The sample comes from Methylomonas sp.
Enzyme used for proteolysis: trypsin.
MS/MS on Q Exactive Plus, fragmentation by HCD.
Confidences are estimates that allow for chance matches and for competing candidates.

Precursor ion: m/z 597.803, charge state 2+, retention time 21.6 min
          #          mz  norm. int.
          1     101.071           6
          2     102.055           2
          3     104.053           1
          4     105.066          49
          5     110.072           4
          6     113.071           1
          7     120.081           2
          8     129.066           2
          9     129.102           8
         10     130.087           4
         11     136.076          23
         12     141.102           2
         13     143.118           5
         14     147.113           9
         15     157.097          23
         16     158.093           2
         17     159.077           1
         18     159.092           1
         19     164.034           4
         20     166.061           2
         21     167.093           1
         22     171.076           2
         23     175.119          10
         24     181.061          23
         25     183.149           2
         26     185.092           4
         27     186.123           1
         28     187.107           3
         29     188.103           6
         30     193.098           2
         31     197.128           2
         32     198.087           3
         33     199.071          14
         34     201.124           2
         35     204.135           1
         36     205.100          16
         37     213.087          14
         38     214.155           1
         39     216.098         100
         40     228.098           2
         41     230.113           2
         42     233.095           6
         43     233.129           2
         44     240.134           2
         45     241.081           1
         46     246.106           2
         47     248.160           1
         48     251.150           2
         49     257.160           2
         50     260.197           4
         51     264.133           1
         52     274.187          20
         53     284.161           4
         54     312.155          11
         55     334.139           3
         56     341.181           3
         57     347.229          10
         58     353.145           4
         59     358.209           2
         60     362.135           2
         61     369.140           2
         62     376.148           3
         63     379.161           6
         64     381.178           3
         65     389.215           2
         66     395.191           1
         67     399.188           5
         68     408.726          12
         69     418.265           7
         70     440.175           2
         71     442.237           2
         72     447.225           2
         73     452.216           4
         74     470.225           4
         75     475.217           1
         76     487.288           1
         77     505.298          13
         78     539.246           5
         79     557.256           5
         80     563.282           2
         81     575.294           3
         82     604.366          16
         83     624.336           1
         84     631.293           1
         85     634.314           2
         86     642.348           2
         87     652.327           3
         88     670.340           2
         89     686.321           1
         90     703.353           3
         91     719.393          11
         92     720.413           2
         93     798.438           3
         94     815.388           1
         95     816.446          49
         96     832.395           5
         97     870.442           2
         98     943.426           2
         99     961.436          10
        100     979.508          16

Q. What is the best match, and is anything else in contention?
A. SQYPDVSASLK, very high

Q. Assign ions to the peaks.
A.
imm Q: 101.071
y1-H2O: 129.102
y1-NH3: 130.087
imm Y: 136.076
y1: 147.113
int. SA: 159.077
int. PD-CO: 185.092
int. VS: 187.107
a2: 188.103
b2-H2O: 198.087
b2-NH3: 199.071
int. SL: 201.124
int. PD: 213.087
b2: 216.098
y2: 260.197
int. PDV: 312.155
y3: 347.229
b3-NH3: 362.135
int. YPD: 376.148
b3: 379.161
int. PDVS: 399.188
y8 2+: 408.726
y4: 418.265
int. PDVSA: 470.225
int. YPDV: 475.217
y5-H2O: 487.288
y5: 505.298
int. PDVSAS: 557.256
y6: 604.366
y7: 719.393
y8-H2O: 798.438
y8: 816.446
y9: 979.508

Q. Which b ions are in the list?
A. b2 and b3.

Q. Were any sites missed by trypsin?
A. None.

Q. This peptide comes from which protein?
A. Enzyme of heme biosynthesis (A1507_13675, A0A177ND82, Methylomonas koyamae), residues 344 to 354; it is shared, with other genes numbering 1.

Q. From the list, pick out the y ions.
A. y1, y2, y3, y4, y5, y6, y7, y8 and y9.